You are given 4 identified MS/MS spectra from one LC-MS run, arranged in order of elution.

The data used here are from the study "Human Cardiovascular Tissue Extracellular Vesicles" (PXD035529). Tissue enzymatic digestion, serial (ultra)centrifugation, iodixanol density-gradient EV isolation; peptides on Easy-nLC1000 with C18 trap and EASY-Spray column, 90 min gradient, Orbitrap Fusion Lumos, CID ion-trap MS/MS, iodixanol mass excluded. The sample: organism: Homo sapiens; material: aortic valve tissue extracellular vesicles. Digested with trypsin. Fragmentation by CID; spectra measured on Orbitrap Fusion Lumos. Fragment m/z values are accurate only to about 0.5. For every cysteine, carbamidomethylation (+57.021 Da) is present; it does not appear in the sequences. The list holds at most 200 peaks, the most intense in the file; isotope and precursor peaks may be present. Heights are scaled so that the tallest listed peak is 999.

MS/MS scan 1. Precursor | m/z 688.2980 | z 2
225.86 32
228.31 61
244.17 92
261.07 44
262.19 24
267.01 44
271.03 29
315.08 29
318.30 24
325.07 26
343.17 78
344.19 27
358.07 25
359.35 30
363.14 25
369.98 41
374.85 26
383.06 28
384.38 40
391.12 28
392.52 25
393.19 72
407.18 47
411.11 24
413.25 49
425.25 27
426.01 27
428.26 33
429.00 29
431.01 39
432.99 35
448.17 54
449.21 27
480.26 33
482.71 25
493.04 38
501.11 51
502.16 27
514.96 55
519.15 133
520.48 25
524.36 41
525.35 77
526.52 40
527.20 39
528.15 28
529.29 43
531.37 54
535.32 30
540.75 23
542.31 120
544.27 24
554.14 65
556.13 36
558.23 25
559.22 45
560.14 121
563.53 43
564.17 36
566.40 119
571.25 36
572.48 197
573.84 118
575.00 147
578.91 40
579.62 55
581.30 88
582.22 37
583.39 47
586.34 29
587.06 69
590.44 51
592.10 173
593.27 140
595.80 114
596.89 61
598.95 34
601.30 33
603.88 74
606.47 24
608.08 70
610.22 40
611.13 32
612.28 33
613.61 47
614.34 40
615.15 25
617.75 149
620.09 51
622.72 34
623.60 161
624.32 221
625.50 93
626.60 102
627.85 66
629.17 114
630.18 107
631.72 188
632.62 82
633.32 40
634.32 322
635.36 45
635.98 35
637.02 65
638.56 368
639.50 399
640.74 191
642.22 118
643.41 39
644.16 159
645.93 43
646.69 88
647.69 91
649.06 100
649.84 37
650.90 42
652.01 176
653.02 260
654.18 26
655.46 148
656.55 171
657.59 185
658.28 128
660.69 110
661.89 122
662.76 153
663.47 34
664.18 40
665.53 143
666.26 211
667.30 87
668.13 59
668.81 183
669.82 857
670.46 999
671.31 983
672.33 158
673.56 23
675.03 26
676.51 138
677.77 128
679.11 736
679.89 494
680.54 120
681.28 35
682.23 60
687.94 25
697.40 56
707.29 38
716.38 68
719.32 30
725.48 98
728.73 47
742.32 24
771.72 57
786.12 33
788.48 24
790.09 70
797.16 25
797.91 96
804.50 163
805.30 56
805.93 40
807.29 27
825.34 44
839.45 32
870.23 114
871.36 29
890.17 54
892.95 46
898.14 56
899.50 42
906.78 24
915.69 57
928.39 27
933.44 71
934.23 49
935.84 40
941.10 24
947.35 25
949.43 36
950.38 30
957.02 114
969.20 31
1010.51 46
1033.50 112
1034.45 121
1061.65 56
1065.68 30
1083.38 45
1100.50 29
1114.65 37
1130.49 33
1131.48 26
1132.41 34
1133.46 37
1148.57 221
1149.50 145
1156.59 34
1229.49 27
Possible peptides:
1. LTQYM[Dioxidation]DGSGM[Oxidation]PK 85%
Calculated mass: 1374.5796 Da | Bonds covered: 11 of 11 | Source protein: Calcium/calmodulin-dependent protein kinase type II subunit delta (CAMK2D, Q13557) | Location: 434-445 | Taxon: Homo sapiens
Matched peaks: 244.17 -> y2; 343.17 -> b3; 391.12 -> y3; 448.17 -> y4; 535.32 -> y5; 581.30 -> y10^2+; 592.10 -> y6; 631.72 -> y11^2+; 679.11 -> parent-H2O^2+; 707.29 -> y7; 870.23 -> y8; 871.36 -> y8 13C; 928.39 -> b8; 1033.50 -> y9; 1132.41 -> b10; 1229.49 -> b11

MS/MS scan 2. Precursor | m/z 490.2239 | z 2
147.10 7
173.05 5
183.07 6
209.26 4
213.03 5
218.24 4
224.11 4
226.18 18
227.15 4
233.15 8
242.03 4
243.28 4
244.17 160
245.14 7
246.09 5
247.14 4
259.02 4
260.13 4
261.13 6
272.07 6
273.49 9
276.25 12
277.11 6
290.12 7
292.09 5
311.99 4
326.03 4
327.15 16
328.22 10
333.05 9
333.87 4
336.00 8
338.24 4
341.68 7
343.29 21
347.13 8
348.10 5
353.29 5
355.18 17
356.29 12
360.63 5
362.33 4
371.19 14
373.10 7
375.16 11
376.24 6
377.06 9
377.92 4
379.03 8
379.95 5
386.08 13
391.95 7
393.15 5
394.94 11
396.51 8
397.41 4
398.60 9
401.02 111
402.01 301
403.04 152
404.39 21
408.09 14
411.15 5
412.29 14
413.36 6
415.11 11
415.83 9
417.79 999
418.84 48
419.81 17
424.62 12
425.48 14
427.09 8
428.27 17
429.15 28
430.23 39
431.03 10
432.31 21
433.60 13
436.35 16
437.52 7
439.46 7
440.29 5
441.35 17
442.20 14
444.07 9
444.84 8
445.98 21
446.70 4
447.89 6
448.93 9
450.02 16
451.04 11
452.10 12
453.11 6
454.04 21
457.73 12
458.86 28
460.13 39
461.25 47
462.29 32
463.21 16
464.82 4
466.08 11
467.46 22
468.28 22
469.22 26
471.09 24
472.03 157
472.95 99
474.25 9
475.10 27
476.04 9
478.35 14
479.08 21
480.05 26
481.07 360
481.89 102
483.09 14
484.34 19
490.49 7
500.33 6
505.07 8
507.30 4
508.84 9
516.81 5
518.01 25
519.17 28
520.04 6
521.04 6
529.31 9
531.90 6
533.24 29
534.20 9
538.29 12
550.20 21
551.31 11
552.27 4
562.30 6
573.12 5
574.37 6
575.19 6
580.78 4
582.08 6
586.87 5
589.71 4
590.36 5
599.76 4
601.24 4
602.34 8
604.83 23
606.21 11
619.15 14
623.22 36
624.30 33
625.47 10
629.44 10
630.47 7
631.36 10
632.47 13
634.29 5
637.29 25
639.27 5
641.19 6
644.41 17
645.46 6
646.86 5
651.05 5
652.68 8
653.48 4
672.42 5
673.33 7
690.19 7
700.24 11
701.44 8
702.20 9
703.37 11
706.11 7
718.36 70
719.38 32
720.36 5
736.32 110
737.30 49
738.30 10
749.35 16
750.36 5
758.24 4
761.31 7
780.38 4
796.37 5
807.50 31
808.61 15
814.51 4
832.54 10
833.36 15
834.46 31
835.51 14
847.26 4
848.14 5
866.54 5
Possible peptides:
1. GDM[Dioxidation]DVSVPK 85%
Calculated mass: 978.4328 Da | Bonds covered: 4 of 8 | Source protein: Neuroblast differentiation-associated protein AHNAK (AHNAK, Q09666) | Taxon: Homo sapiens
Matched peaks: 244.17 -> y2; 343.29 -> y3; 404.39 -> y7^2+; 430.23 -> y4; 431.03 -> y4 13C; 481.07 -> parent-H2O^2+; 550.20 -> b5; 637.29 -> b6; 718.36 -> b7-H2O; 719.38 -> b7-H2O 13C; 736.32 -> b7; 737.30 -> b7 13C; 807.50 -> y7; 808.61 -> y7 13C

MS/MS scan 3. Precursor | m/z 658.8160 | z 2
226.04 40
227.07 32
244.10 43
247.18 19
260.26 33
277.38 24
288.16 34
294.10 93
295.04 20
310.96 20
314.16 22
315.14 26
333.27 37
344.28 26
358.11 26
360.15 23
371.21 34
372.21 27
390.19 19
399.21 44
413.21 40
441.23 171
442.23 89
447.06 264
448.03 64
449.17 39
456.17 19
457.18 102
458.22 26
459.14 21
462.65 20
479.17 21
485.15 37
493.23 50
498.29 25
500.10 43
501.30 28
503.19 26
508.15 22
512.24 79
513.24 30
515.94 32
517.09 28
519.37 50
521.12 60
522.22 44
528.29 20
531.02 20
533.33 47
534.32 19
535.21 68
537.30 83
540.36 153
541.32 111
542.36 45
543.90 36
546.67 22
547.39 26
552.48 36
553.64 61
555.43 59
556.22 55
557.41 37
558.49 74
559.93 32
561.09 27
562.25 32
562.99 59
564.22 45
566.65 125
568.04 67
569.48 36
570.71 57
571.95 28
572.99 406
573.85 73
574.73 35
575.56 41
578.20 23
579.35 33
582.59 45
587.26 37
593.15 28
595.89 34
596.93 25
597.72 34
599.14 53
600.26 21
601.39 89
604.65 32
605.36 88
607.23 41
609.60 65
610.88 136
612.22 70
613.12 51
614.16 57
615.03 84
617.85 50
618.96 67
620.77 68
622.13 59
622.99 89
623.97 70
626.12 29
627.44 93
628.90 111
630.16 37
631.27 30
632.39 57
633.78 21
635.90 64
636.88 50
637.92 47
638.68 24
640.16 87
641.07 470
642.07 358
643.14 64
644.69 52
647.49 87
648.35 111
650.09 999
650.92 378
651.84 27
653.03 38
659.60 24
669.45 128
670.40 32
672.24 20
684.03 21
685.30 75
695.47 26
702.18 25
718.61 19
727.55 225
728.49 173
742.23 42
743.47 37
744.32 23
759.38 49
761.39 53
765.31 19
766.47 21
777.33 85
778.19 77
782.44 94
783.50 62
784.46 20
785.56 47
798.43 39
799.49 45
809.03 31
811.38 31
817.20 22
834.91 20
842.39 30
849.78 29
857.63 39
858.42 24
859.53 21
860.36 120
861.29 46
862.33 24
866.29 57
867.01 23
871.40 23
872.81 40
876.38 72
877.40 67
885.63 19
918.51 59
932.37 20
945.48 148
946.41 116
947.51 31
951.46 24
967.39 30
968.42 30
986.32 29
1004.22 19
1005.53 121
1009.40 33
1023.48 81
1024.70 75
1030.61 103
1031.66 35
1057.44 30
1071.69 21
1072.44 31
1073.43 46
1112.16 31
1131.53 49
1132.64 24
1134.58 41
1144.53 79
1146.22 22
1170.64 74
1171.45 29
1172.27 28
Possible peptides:
1. ATAQM[Dioxidation]LEVM[Oxidation]FK 90%
Calculated mass: 1315.6152 Da | Bonds covered: 9 of 10 | Source protein: Lipopolysaccharide-binding protein (LBP, P18428) | Location: 238-248 | Taxon: Homo sapiens
Matched peaks: 294.10 -> y2; 441.23 -> y3; 535.21 -> b5; 537.30 -> y8^2+; 540.36 -> y4; 572.99 -> y9^2+; 648.35 -> b6; 650.09 -> parent-H2O^2+; 669.45 -> y5; 670.40 -> y5 13C; 759.38 -> b7-H2O; 777.33 -> b7; 782.44 -> y6; 783.50 -> y6 13C; 945.48 -> y7; 1005.53 -> b9-H2O; 1023.48 -> b9; 1144.53 -> y9; 1170.64 -> b10; 1171.45 -> b10 13C

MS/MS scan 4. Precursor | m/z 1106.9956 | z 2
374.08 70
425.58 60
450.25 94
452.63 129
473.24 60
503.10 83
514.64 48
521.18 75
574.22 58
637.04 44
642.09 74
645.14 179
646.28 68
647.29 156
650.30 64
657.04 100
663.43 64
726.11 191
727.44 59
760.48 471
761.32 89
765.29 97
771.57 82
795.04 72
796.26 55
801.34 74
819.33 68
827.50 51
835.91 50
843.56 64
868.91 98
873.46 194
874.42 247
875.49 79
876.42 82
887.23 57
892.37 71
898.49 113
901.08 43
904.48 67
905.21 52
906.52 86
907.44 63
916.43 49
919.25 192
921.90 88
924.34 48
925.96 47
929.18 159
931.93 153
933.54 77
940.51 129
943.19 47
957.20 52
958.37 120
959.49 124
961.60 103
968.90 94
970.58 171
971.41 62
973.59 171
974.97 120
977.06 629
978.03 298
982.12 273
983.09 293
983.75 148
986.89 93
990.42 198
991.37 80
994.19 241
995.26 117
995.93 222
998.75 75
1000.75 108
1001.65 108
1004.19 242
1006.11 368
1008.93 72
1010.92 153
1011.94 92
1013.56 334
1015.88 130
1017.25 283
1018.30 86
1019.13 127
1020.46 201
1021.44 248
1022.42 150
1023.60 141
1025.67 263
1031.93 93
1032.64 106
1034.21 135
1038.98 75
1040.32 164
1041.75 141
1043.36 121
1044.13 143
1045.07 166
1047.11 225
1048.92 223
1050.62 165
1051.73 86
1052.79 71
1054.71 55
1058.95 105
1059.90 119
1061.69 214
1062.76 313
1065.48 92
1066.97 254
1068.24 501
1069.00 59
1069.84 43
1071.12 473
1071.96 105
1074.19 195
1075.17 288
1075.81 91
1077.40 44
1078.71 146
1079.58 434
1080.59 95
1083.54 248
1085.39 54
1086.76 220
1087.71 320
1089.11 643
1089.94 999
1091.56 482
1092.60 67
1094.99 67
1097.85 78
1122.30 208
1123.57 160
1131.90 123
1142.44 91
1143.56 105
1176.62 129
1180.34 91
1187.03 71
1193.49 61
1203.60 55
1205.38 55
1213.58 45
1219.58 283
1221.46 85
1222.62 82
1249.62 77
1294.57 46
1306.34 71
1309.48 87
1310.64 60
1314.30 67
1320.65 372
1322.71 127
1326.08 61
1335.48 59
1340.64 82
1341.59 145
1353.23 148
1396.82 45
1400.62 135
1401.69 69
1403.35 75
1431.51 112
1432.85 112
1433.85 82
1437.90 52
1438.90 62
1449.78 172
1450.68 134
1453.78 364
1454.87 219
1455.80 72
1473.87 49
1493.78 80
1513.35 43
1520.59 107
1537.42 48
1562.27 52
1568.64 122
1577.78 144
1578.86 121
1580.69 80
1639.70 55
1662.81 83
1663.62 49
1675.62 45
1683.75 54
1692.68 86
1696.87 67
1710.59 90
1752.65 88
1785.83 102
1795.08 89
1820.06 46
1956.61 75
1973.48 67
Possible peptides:
1. M[Dioxidation]PPYDEQTQAFIDAAQEAR 90%
Calculated mass: 2211.9743 Da | Bonds covered: 13 of 18 | Source protein: Glucosidase 2 subunit beta (PRKCSH, P14314) | Location: 356-374 | Taxon: Homo sapiens
Matched peaks: 521.18 -> b4; 574.22 -> y5; 760.48 -> y7; 761.32 -> y7 13C; 765.29 -> b6; 873.46 -> y8; 876.42 -> b7-NH3; 977.06 -> y17^2+; 1020.46 -> y9; 1025.67 -> y18^2+; 1091.56 -> y10; 1092.60 -> y10 13C; 1193.49 -> b10; 1219.58 -> y11; 1320.65 -> y12; 1340.64 -> b11; 1453.78 -> b12; 1454.87 -> b12 13C; 1568.64 -> b13; 1577.78 -> y14; 1578.86 -> y14 13C; 1639.70 -> b14; 1692.68 -> b15-H2O or y15